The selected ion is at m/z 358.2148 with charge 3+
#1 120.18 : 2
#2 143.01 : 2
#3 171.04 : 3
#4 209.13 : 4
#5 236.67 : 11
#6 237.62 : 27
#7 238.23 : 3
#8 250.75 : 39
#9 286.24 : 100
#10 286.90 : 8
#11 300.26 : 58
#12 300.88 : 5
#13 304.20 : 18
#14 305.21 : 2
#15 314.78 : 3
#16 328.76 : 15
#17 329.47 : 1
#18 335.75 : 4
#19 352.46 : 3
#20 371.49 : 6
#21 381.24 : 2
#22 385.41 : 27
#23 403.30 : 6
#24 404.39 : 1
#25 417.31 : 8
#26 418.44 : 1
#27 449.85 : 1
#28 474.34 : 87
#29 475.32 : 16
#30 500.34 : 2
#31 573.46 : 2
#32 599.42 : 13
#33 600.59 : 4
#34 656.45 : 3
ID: FRVPVGLER
Confidence: near certain
Mods: none
Elemental formula: C49H81N15O12
Calculated monoisotopic mass: 1071.6189 Da
Error: +3.4 ppm
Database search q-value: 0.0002
Source protein: Porin (BAE27_08655, A0A1E7YM41)
Species: Acidithiobacillus caldus
Measured neutral mass: 1071.623 Da
Residues whose order the peaks leave open: F1-V3, L7-R9
Annotated peaks:
209.13,y3++
237.62,y4++
250.75,b4++
286.24,b2-H2O+ or y2-H2O+
300.26,b5++
304.20,y2+ or b2+
328.76,b6++
335.75,y6++
352.46,parent-H2O+++
385.41,y7++ or b7++
403.30,b3+
404.39,b3+ M+1
417.31,y3+
418.44,y3+ M+1
474.34,y4+
475.32,y4+ M+1
500.34,b4+
573.46,y5+
599.42,b5+
600.59,b5+ M+1
656.45,b6+

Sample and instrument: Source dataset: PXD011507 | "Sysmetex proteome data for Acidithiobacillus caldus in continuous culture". Biological source: Acidithiobacillus caldus. Recorded for this sample: strain: DSM 8584; genome: GCF_000175575.2; setting: axenic continuous culture, 38 °C; medium: Mackintosh basal salt medium with 5 mM potassium tetrathionate, pH 2.0. The protease used was trypsin. The measurements used LTQ Orbitrap Elite as the mass spectrometer and CID for fragmentation. Fragment tolerance: 0.5 m/z.